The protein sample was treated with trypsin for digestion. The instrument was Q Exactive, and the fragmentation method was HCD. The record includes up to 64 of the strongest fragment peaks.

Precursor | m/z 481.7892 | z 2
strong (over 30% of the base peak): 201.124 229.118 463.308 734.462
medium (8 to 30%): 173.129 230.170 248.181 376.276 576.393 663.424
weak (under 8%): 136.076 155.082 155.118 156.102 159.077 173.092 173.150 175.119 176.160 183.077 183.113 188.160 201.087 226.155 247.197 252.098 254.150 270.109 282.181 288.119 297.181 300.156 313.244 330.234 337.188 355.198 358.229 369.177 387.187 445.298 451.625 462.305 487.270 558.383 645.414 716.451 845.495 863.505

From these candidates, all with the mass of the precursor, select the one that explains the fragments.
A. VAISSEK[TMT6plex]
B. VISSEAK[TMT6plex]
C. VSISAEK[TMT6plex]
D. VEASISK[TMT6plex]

Choose D, VEASISK[TMT6plex].

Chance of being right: 0.99
Peak labels: 159.077 internal AS, 173.092 internal EA-CO, 183.077 internal EA-H2O, 201.087 internal EA, 201.124 a2, 229.118 b2, 230.170 whole tag, 270.109 internal EAS-H2O, 288.119 internal EAS, 300.156 b3, 369.177 b4-H2O, 376.276 y1, 387.187 b4, 445.298 y2-H2O, 463.308 y2, 558.383 y3-H2O, 576.393 y3, 645.414 y4-H2O, 663.424 y4, 716.451 y5-H2O, 734.462 y5, 845.495 y6-H2O, 863.505 y6